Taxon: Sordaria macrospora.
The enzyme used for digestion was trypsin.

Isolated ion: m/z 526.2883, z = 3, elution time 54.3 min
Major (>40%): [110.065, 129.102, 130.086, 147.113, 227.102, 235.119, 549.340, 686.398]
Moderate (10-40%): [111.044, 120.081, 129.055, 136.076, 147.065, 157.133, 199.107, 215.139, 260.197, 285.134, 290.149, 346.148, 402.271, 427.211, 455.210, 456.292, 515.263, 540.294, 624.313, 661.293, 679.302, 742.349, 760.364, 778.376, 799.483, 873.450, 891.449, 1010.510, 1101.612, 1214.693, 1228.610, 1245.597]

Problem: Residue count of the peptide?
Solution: The peptide has 14 residues.

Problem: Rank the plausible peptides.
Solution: HPEIDSVIHFAALK
Estimated confidence: 99%

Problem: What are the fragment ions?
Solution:
  120.081 immonium F
  129.102 y1-H2O
  130.086 y1-NH3
  147.113 y1
  199.107 int. PE-CO
  227.102 int. PE
  235.119 b2
  260.197 y2
  285.134 int. HF
  290.149 int. FAA
  346.148 b3-H2O
  402.271 y4
  427.211 int. HFAA
  455.210 int. PEID
  549.340 y5
  661.293 b6-H2O
  679.302 b6
  686.398 y6
  760.364 b7-H2O
  778.376 b7
  799.483 y7
  873.450 b8-H2O
  891.449 b8
  1010.510 b9-H2O
  1228.610 b11-H2O

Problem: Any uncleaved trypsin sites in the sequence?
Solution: No.